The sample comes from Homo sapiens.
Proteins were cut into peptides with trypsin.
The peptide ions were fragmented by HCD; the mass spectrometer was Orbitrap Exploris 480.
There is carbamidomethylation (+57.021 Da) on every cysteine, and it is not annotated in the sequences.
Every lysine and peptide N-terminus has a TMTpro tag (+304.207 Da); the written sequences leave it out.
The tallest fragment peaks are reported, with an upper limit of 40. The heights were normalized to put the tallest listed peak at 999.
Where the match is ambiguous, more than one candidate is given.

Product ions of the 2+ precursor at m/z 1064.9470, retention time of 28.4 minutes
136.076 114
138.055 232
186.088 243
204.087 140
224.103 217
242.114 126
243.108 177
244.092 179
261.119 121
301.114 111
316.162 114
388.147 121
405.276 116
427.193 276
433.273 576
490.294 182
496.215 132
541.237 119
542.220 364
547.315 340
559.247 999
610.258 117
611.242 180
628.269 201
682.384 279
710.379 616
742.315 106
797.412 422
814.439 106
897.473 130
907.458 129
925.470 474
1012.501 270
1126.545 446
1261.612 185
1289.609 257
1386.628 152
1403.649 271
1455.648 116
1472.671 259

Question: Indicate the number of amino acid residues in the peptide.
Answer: 17 residues in total.

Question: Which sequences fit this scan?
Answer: QGGYSQSNYNS[+79.9663]PGSGQN
Estimated probability: 0.99
Not ruled out: n/a

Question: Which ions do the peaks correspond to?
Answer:
136.076: imm. Y
186.088: int(GQ)
224.103: int(PGS-H2O)
242.114: int(PGS)
243.108: y2-H2O+
244.092: y2-NH3+
261.119: y2+
301.114: y3-NH3+
388.147: y4-NH3+
405.276: a1+
427.193: int(PGSGQ)
433.273: b1+
490.294: b2+
541.237: y6-H2O+
542.220: y6-NH3+
547.315: b3+
559.247: y6+
628.269: y7-H3PO4+
682.384: a4+
710.379: b4+
742.315: y8-H3PO4+
797.412: b5+
897.473: a6+
907.458: b6-H2O+
925.470: b6+
1012.501: b7+
1126.545: b8+
1261.612: a9+
1289.609: b9+
1386.628: b10-NH3+
1403.649: b10+
1472.671: b11-H3PO4+

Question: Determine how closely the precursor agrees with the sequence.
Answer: Compared with the calculated m/z (1064.9482), the error amounts to -1.2 ppm.

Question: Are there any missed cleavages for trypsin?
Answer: No site was missed.

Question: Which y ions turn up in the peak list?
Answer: y2 and y6.